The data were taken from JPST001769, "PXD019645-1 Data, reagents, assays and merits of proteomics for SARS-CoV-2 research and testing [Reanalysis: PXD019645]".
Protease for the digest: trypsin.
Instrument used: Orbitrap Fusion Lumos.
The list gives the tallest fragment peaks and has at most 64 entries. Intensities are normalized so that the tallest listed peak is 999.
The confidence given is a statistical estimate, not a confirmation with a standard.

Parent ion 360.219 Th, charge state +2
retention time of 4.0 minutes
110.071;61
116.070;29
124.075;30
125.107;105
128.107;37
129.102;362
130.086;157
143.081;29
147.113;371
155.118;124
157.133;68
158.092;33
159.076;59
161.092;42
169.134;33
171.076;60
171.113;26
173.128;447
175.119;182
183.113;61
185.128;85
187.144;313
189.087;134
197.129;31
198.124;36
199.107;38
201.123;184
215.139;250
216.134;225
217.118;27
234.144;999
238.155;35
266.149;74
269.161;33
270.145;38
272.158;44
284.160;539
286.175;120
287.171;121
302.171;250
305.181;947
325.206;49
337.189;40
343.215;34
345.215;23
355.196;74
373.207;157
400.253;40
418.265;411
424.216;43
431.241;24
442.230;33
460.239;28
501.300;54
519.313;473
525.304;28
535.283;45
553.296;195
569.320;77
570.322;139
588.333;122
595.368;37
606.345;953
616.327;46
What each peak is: y1 147.113, y2 234.144, y3 305.181, y4 418.265, y5 519.313, y6 606.345, b2 201.123, b3 302.171, y1-H2O 129.102, y1-NH3 130.086, y2-H2O 216.134, y2-NH3 217.118, y3-H2O 287.171, y4-H2O 400.253, y5-H2O 501.300, y6-H2O 588.333, b2-H2O 183.113, b3-H2O 284.160, a2 173.128, LA-CO internal 157.133, AS internal 159.076, ST-CO internal 161.092, ST-H2O internal 171.076, LA internal 185.128, TL-CO internal 187.144, ST internal 189.087, TL-H2O internal 197.129, TL internal 215.139, LAS internal 272.158, TLA internal 286.175, STLA internal 373.207
Assignment: LSTLASK
Confidence: 0.99
Calculated monoisotopic mass: 718.4225 Da
Bond coverage: 6 of 6
Order taken from the database: none